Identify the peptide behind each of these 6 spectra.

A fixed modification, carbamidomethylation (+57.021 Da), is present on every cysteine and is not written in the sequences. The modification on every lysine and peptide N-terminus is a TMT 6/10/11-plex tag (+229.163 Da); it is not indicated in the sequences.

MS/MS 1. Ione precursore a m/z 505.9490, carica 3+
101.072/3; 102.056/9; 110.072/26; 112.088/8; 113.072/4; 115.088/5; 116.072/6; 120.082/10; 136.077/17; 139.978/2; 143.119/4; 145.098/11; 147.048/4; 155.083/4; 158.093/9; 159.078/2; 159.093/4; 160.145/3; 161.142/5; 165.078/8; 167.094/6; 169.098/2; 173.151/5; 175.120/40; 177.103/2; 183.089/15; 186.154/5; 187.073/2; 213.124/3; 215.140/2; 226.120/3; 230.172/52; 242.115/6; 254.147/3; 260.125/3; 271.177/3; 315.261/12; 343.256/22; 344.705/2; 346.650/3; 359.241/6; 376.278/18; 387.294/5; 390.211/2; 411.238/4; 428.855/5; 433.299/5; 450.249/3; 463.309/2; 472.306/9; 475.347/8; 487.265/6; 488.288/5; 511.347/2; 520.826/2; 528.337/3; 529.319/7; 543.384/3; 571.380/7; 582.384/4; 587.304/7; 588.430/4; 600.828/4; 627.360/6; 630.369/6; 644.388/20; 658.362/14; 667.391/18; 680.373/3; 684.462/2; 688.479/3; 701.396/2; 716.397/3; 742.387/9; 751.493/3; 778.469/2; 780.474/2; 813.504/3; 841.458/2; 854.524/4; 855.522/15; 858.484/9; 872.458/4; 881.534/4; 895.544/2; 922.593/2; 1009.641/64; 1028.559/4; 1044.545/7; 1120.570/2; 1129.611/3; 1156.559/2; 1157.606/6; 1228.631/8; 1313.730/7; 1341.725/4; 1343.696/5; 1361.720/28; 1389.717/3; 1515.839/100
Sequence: IEGEVDREALR
Confidence: 0.99
Also possible: none in contention
Peak assignments: precursor 1515.839, tag ion 230.172, y1 175.120, b1 343.256, y5 644.388, b4 658.362, a1 315.261, y1-17 158.093, immonium E 102.056, y7 858.484, b2 472.306, y6-17 742.387, immonium R-17 112.088, b9 1228.631, a10 1313.730, y10^2 587.304, y9 1044.545, b3 529.319, y5-17 627.360, a4 630.369, b8 1157.606, y3 359.241, y4 488.288, b6 872.458, b7 1028.559, b10 1341.725, a8 1129.611, y2-17 271.177, y10-17 1156.559, y7-17 841.458

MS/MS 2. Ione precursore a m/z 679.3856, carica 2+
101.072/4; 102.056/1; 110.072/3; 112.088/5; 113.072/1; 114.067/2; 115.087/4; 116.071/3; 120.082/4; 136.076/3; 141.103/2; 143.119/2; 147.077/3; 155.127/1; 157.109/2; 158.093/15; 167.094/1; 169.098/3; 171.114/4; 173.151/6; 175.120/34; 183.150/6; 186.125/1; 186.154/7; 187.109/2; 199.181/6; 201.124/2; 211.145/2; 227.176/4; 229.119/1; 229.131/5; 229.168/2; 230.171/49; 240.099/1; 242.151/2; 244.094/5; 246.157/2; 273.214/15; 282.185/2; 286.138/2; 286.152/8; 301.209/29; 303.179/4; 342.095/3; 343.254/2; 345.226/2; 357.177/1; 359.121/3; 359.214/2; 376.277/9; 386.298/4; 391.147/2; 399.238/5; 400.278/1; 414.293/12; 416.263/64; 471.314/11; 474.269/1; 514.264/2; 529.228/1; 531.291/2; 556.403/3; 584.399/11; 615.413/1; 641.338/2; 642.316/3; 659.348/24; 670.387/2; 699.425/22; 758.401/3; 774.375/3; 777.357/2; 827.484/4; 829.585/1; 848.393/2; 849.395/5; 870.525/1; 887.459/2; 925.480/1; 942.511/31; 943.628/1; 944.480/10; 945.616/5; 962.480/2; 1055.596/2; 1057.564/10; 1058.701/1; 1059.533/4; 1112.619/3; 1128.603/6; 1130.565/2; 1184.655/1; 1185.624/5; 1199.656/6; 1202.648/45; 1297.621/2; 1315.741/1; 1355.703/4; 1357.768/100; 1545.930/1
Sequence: ALGLDQDLGAR
Confidence: 0.99
Also possible: none in contention
Peak assignments: precursor 1357.768, y4 416.263, tag ion 230.171, y1 175.120, b7 942.511, b1 301.209, y6 659.348, b5 699.425, y1-17 158.093, a1 273.214, b2 414.293, b4 584.399, b3 471.314, y9 944.480, y10 1057.564, y3-17 286.152, immonium R-17 112.088, internal DQ 244.094, y4-17 399.238, y2-17 229.131, y3 303.179, a2 386.298, b6 827.484, immonium Q 101.072, internal LG 171.114, y7 774.375, b9 1112.619, a4 556.403, y6-17 642.316, internal DQD 359.121, internal LG-28 143.119, b8 1055.596, y6-18 641.338, internal LD-28 201.124, y5 531.291, internal GLD 286.138, y5-17 514.264, precursor-18^2 670.387, y2 246.157, y8 887.459, internal LGA 242.151, y1-18 157.109, internal LD 229.119, b7-17 925.480, internal LDQ 357.177

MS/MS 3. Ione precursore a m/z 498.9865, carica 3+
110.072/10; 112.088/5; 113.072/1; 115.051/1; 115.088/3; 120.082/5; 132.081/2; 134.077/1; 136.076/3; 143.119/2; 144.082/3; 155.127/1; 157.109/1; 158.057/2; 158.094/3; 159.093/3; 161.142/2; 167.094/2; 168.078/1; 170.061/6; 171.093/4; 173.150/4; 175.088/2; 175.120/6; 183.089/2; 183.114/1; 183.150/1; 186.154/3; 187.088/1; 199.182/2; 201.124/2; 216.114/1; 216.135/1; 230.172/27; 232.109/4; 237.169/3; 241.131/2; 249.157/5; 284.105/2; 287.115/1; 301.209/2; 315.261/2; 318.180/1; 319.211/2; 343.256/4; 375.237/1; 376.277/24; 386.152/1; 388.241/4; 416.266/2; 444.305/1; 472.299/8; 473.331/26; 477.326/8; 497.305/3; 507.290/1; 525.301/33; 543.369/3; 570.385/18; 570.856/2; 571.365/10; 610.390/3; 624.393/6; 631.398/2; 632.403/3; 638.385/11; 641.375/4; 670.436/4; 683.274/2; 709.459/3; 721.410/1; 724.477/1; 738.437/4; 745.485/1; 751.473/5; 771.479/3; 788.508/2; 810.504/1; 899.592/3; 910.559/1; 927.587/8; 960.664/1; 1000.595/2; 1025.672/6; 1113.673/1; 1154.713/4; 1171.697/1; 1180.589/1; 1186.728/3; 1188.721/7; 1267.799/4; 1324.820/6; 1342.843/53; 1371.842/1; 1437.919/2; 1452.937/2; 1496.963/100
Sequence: ASHILISAPK
Confidence: 0.99
Also possible: none in contention
Peak assignments: b3 525.301, tag ion 230.172, y2 473.331, y1 376.277, b4 638.385, immonium H 110.072, b5 751.473, b2 388.241, a4 610.390, a3 497.305, y2^2 237.169, y4 631.398, b1 301.209, b3-18 507.290

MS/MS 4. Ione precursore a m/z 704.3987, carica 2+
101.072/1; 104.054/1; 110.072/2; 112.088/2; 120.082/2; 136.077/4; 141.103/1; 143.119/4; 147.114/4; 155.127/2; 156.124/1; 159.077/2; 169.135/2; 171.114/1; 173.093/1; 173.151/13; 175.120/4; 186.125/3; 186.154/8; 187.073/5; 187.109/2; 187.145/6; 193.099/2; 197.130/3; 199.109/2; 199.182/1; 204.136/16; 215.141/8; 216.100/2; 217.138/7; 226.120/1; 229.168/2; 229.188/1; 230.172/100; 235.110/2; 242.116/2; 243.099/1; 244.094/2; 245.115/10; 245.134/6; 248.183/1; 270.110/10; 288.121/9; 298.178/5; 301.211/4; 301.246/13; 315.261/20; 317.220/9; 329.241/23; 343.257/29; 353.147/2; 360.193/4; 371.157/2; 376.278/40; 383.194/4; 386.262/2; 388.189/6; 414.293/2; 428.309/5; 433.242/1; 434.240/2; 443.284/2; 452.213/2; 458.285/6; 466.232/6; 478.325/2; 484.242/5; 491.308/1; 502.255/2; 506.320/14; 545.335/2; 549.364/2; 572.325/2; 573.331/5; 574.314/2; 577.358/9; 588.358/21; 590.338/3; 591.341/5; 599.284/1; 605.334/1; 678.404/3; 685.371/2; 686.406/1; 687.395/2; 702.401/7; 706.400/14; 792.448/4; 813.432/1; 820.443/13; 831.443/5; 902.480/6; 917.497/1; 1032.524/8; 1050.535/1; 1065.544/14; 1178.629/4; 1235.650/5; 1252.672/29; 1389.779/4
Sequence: IYAENPDK
Confidence: 0.99
Also possible: none in contention
Peak assignments: tag ion 230.172, y1 376.278, b1 343.257, y3 588.358, a1 315.261, b4 706.400, y7 1065.544, b2 506.320, b5 820.443, b3 577.358, b7 1032.524, y4 702.401, y6 902.480, y5 831.443, immonium Y 136.077, a5 792.448, a4 678.404, a2 478.325, y4-17 685.371, a3 549.364, y2 491.308, b6 917.497, y5-18 813.432

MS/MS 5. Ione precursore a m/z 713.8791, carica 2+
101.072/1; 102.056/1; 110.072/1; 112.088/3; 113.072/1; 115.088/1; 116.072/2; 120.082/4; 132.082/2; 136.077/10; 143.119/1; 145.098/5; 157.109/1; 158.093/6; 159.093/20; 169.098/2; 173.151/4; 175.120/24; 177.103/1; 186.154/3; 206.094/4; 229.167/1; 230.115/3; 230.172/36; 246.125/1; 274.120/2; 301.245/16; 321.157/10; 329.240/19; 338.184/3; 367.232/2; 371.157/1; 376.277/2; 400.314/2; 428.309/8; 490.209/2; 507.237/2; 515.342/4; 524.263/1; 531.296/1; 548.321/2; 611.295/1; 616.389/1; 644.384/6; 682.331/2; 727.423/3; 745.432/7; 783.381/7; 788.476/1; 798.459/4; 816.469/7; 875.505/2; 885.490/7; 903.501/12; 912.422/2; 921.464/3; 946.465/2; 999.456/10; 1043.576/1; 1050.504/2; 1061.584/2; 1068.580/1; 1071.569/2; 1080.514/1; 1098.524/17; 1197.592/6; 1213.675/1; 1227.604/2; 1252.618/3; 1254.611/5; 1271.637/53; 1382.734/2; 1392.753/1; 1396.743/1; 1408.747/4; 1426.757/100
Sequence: VVSETASWYR
Confidence: 0.99
Also possible: none in contention
Peak assignments: precursor 1426.757, tag ion 230.172, y1 175.120, immonium W 159.093, b1 329.240, y9 1098.524, a1 301.245, b7 903.501, immonium Y 136.077, y2-17 321.157, y8 999.456, b2 428.309, b6 816.469, b5 745.432, b7-18 885.490, y6 783.381, b4 644.384, y1-17 158.093, b6-18 798.459, b3 515.342, immonium R-17 112.088, y2 338.184, b5-18 727.423, y3-17 507.237, y7 912.422, internal SW 274.120, b8-18 1071.569, a7 875.505, y5 682.331, a2 400.314, internal SW-28 246.125, immonium E 102.056, y4 611.295, a4 616.389, y1-18 157.109, y3 524.263, y9-18 1080.514, a6 788.476

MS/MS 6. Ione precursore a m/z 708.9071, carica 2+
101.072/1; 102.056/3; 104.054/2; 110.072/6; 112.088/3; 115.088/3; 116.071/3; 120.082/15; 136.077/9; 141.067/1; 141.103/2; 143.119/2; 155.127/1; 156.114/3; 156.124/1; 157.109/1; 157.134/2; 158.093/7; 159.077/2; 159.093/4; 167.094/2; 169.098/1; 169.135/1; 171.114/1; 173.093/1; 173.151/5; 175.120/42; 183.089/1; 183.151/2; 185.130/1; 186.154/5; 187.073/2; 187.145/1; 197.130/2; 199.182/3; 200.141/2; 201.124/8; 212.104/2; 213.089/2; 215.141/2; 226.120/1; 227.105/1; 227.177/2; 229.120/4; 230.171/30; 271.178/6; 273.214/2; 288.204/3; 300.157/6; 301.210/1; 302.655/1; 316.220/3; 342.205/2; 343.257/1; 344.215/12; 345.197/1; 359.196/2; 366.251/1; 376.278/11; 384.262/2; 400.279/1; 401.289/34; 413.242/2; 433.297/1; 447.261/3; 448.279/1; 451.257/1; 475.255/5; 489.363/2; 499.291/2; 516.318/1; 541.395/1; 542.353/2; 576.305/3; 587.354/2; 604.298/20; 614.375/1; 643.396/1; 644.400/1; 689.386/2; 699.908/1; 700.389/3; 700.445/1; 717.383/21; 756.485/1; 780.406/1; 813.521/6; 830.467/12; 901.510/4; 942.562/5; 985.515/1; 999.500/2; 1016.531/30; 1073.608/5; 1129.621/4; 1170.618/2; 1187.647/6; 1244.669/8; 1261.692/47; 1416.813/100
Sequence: NMEIIADLLR
Confidence: 0.99
Also possible: none in contention
Peak assignments: precursor 1416.813, y1 175.120, y3 401.289, tag ion 230.171, b7 1016.531, b4 717.383, b3 604.298, b5 830.467, b1 344.215, internal DL-28 201.124, y1-17 158.093, y7 813.521, internal IAD 300.157, y2-17 271.178, y9 1073.608, b2 475.255, y8 942.562, b8 1129.621, b6 901.510, internal DL 229.120, a1 316.220, immonium R-17 112.088, a2 447.261, internal II-28 199.182, a3 576.305, immonium E 102.056, precursor-17^2 700.389, y2 288.204, internal II 227.177, y4-17 499.291, y5 587.354, internal IIAD 413.242, b7-17 999.500, immonium M 104.054, y3-17 384.262, internal IA-28 157.134, y6-17^2 342.205, a4 689.386, internal AD-28 159.077, internal AD 187.073, y4 516.318, y6 700.445, y1-18 157.109, internal IA 185.130, precursor-18^2 699.908

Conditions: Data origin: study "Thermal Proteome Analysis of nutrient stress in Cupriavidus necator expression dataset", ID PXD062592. Source organism: Cupriavidus necator H16. Protein digestion was performed with trypsin. Instrument of acquisition: Q Exactive. Fragments with a clear isotope pattern were recalculated as singly charged ions.